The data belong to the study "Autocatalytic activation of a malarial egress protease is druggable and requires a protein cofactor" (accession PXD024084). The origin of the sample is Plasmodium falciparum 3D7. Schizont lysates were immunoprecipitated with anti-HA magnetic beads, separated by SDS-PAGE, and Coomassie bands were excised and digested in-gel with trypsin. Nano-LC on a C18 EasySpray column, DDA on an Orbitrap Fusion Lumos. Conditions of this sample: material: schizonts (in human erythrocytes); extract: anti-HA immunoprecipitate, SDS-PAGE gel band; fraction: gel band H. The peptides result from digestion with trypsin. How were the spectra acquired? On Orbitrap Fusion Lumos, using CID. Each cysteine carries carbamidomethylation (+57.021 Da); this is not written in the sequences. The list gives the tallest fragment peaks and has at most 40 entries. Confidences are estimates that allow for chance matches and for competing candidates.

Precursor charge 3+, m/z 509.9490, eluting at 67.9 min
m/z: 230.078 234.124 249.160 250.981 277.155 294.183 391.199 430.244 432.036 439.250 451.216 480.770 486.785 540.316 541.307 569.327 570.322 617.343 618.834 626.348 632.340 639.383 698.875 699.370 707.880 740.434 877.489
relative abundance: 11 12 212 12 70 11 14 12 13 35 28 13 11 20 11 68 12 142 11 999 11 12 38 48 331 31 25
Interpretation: LYNFIHTVVFFK
Estimated probability: 99%
Modified residues: none
Elemental formula: C78H110N16O16
Calculated monoisotopic mass: 1526.8286 Da
Precursor mass error: -2.2 ppm
Explained intensity: 94%
Cleavages seen: 8 of 11
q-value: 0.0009
Protein match: Serine-repeat antigen protein 6 (SERA6, Q9TY96)
Location: 858-869
Species: Plasmodium falciparum
Specificity: one end was not made by the enzyme
Order not shown by the fragments: F4-I5, V9-F10, F11-K12
Ions assigned:
249.16	a2
277.16	b2
294.18	y2
391.20	b3
430.24	y7-H2O²⁺
439.25	y7²⁺
486.79	y8-H2O²⁺
540.32	y4
569.33	y9²⁺
617.34	y10-H2O²⁺
626.35	y10²⁺
639.38	y5
698.88	y11-H2O²⁺
699.37	y11-NH3²⁺
707.88	y11²⁺
740.43	y6
877.49	y7